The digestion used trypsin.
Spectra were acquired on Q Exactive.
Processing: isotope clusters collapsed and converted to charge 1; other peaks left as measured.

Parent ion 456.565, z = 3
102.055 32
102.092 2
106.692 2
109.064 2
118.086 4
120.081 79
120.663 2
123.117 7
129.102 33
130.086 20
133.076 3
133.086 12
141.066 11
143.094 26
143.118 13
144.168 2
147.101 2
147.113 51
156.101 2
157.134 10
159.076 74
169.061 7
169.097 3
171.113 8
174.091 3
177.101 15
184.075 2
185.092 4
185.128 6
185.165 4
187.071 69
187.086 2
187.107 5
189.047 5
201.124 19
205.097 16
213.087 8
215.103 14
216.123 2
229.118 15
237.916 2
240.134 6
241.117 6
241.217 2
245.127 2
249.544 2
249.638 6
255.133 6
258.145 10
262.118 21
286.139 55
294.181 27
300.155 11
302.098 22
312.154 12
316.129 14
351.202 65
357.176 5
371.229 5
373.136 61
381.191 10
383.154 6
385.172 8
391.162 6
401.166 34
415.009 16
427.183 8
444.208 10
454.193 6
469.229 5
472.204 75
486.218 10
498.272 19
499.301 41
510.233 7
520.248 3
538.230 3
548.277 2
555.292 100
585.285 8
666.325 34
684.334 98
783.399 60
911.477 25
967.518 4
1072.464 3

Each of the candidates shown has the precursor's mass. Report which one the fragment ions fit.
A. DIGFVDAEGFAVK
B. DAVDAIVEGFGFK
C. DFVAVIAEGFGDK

DAVDAIVEGFGFK, candidate B.

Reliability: near certain, 99%
Marked peaks: y_1 = 147.113 | y_2 = 294.181 | y_3 = 351.202 | y_4 = 498.272 | y_4++ = 249.638 | y_5 = 555.292 | y_6 = 684.334 | y_7 = 783.399 | y_9 = 967.518 | b_2 = 187.071 | b_3 = 286.139 | b_4 = 401.166 | b_5 = 472.204 | b_6 = 585.285 | y_1-H2O = 129.102 | y_1-NH3 = 130.086 | y_6-H2O = 666.325 | b_2-H2O = 169.061 | b_4-H2O = 383.154 | b_5-H2O = 454.193 | a_2 = 159.076 | a_3 = 258.145 | a_5 = 444.208 | internal AV-CO = 143.118 | internal AI-CO = 157.134 | internal AV = 171.113 | internal GF-CO = 177.101 | internal AI = 185.128 | internal VD-CO = 187.107 | internal VE-CO = 201.124 | internal GF = 205.097 | internal VD = 215.103 | internal VE = 229.118 | internal GFG = 262.118 | internal DAI = 300.155 | internal AVDA = 357.176 | internal EGFG = 391.162 | Imm-E = 102.055 | Imm-F = 120.081